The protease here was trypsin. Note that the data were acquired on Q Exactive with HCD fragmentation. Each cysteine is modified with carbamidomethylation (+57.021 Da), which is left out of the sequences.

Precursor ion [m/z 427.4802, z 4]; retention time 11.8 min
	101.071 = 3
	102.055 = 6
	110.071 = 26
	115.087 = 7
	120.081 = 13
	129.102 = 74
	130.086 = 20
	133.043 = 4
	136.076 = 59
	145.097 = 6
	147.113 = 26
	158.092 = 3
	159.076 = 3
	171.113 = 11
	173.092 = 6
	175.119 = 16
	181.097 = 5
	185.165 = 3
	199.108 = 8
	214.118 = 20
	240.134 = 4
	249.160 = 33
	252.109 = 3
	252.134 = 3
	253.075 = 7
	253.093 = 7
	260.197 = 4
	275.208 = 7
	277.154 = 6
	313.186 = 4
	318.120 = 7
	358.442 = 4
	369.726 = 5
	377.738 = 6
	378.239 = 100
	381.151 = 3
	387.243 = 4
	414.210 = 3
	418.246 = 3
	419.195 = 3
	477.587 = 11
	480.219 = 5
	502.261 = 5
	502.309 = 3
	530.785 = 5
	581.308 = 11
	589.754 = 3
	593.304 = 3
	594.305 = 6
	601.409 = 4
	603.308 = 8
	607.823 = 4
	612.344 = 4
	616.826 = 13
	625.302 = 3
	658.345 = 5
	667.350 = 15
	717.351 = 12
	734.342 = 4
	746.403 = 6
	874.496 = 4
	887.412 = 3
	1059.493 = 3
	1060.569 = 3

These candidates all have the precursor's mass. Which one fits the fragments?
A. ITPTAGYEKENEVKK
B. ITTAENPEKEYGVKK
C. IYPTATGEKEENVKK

C, which is IYPTATGEKEENVKK. For the b and y ions, the match counts are 4 for A, 2 for B and 11 for C.

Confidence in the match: 99%
Labelled peaks:
y1-H2O 129.102
imm. Y 136.076
a2 249.160
y1 147.113
y1-NH3 130.086
y12++ 667.350
y11++ 616.826
y10++ 581.308
y13+++ 477.587
y2 275.208
y6 746.403
imm. E 102.055
b2 277.154
y9++ 530.785
y12-H2O++ 658.345
y13++++ 358.442
y7 874.496
y11-H2O++ 607.823
y9 1060.569